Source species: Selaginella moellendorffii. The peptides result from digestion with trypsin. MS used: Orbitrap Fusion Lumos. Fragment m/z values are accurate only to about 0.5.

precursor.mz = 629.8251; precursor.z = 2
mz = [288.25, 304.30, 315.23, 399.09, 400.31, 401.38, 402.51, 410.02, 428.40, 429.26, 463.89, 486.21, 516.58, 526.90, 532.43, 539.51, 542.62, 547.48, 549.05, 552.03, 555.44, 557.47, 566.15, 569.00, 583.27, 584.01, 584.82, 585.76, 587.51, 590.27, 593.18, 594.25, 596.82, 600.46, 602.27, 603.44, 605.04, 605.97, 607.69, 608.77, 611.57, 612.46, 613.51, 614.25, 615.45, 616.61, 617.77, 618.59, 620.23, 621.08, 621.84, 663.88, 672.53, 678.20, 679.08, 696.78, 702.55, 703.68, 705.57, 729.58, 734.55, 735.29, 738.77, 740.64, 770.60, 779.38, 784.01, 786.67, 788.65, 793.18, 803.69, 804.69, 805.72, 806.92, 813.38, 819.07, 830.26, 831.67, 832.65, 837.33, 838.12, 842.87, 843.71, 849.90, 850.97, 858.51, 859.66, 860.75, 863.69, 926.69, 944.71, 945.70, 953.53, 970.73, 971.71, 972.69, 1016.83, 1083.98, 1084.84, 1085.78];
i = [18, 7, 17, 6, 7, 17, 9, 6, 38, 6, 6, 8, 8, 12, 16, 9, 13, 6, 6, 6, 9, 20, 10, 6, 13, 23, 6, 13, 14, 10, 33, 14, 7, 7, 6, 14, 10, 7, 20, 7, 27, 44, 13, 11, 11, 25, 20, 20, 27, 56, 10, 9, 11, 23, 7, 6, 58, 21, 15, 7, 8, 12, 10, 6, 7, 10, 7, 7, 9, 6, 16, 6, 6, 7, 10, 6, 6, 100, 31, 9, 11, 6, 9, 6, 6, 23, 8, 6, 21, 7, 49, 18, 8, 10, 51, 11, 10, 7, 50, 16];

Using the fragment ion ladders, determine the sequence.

The uncharged mass of the precursor at m/z 629.8251 (2+) is 1257.636 Da.

Start at 19.018 (water plus a proton) and follow the y series from the C-terminus:
y2 288.25: +269.23 = possibly L/I + R
y3 401.38: +113.13 = L/I
y4 587.51: +186.13 = W
y5 702.55: +115.04 = D
y6 831.67: +129.12 = E
y7 944.71: +113.04 = L/I
Remainder from the last y ion to MH+: 313.93 = possibly K/Q + W

The b series is read from the N-terminus and starts from a proton (1.007):
b ion 315.23: +314.22 = possibly K/Q + W
b ion 428.40: +113.17 = L/I
b ion 557.47: +129.07 = E
b ion 672.53: +115.06 = D
b ion 858.51: +185.98 = W
b ion 971.71: +113.20 = L/I
b ion 1084.84: +113.13 = L/I
From the final b ion to the full peptide (MH+, water subtracted): 155.79 = R

What the steps support is <314.22>LEDWLLR; they leave the rest open. Mass does not tell L from I, so L stands for either.

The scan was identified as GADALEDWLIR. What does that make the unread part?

Gap 314.22 -> GADA (314.123)
Whole peptide: calculated 1257.635 Da, measured 1257.636.

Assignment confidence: 99%
Explained peaks: 288.25 [y2], 315.23 [b4], 401.38 [y3], 428.40 [b5], 429.26 [b5+i], 539.51 [b6-H2O], 557.47 [b6], 566.15 [y9²⁺], 587.51 [y4], 621.08 [p-H2O²⁺], 672.53 [b7], 702.55 [y5], 703.68 [y5+i], 831.67 [y6], 832.65 [y6+i], 858.51 [b8], 859.66 [b8+i], 926.69 [y7-H2O], 944.71 [y7], 945.70 [y7+i], 953.53 [b9-H2O], 971.71 [b9], 972.69 [b9+i], 1084.84 [b10], 1085.78 [b10+i]